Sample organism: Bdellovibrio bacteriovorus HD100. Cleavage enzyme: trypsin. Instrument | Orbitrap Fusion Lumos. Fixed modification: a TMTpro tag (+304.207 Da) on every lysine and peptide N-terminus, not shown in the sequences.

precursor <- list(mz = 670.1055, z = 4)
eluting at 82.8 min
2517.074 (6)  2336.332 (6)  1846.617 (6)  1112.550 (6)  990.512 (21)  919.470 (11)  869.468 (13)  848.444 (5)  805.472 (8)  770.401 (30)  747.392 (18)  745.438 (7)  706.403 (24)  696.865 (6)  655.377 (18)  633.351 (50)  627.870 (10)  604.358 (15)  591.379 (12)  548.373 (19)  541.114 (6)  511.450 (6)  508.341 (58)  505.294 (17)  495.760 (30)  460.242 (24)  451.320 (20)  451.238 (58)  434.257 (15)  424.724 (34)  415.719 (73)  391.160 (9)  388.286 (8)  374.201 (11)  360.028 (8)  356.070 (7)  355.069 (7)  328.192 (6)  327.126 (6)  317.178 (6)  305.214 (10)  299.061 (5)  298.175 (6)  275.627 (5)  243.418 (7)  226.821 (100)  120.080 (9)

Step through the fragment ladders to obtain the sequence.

For precursor m/z 670.1055 and charge 4+: neutral mass 2676.393 Da.

Stepping through the y ions from the C-terminus, beginning from water plus a proton (19.018):
y1 451.320: +432.302 = K(+304.21)
y2 508.341: +57.021 = G
y3 655.377: +147.036 = M(+15.99)
y4 770.401: +115.024 = D
y5 869.468: +99.067 = V
y7 1112.550: +243.082 = a gap that could be D + Q, or E + N, or G + W
MH+ minus the last y ion: 1564.85 = an unassigned stretch

b-ion ladder, read starting at the N-terminus, from a single proton (1.007):
b1 434.257: +433.250 = E with the terminal +304.21
b2 505.294: +71.037 = A
b3 633.351: +128.057 = Q
b4 747.392: +114.041 = N
b5 848.444: +101.052 = T
b6 919.470: +71.026 = A
b7 990.512: +71.042 = A

The complement of y 1112.550 lies 575.35 from b 990.512: an unassigned stretch

From these steps alone: EAQNTAA{575.35}{243.082}VDM[Oxidation]GK.

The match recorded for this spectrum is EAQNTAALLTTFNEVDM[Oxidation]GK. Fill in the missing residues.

575.35: LLTTF, 575.332 by calculation
243.082: NE, 243.086 by calculation
Total: 2676.393 Da calculated, 2676.393 Da from the precursor.

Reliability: secure, 99%
Fragment ions:
120.080: immonium F
305.214: intact tag
328.192: y3^2+
391.160: internal-FNE
434.257: b1
451.320: y1
505.294: b2
508.341: y2
591.379: y3-CH4SO
633.351: b3
655.377: y3
706.403: y4-CH4SO
747.392: b4
770.401: y4
805.472: y5-CH4SO
848.444: b5
869.468: y5
919.470: b6
990.512: b7
1112.550: y7